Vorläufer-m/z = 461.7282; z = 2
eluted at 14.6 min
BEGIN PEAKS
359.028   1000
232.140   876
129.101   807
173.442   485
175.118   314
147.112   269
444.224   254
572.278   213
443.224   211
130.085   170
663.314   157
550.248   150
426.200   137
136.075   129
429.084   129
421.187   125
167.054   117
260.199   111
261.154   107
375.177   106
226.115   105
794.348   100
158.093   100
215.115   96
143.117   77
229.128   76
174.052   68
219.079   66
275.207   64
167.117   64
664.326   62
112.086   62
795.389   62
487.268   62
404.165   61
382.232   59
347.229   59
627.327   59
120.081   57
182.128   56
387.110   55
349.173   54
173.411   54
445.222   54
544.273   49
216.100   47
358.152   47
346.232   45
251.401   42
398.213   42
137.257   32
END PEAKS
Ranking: {"KMIEC(cam)NK": "90%"}
Modifications: carbamidomethylation on C5; Formula: C37H67N11O12S2; Bond coverage: 5 of 6; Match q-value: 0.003; Species: Fusobacterium nucleatum; Measured neutral mass: 921.442 Da; Order not fixed by the main ion series: I3-E4
Peak identities: 147.112 -> y1; 261.154 -> y2; 421.187 -> y3; 663.314 -> y5; 794.348 -> y6; 129.101 -> y1-H2O; 130.085 -> y1-NH3

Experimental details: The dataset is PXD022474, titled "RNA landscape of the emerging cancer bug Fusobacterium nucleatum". Sample: Fusobacterium nucleatum subsp. nucleatum ATCC 23726. Sample conditions: strain: ATCC 23726. Digested with trypsin. Acquired on Orbitrap Fusion with HCD.